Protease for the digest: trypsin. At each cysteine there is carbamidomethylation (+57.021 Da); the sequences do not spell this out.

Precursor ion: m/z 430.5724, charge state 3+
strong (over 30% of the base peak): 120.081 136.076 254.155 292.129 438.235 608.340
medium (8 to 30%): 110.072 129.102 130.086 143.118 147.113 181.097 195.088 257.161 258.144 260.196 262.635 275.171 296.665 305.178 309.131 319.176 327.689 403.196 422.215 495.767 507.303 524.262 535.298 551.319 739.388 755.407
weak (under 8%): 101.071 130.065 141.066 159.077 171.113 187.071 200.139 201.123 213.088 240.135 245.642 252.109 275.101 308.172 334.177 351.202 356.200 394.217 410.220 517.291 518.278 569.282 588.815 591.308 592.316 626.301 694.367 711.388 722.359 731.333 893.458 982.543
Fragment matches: imm(F) = 120.081, y5 = 608.340, y3 = 438.235, imm(Y) = 136.076, internal YQ = 292.129, b5 = 535.298, b4 = 422.215, y2-NH3 = 258.144, y1-H2O = 129.102, y1 = 147.113, a2 = 143.118, y2 = 275.171, b7 = 739.388, imm(H) = 110.072, a5 = 507.303, y2-H2O = 257.161, y1-NH3 = 130.086, internal GH = 195.088, internal GHN = 309.131, y6 = 755.407, y4 = 551.319, internal HN = 252.109, a4 = 394.217, b3 = 308.172, internal GIY = 334.177, b2 = 171.113, imm(Q) = 101.071, b5-H2O = 517.291, b7-NH3 = 722.359, y8 = 982.543, y5-NH3 = 591.308, y10++ = 588.815
Rank 1: LGHNLFGIYQK
Posterior probability: 0.99
Other contenders: none
Modifications: none | Molecular formula: C61H92N16O15 | Calculated monoisotopic mass: 1288.6928 Da | Bond coverage: 10 of 10 | Neutral mass: 1288.695 Da | Stretches of unproven order: none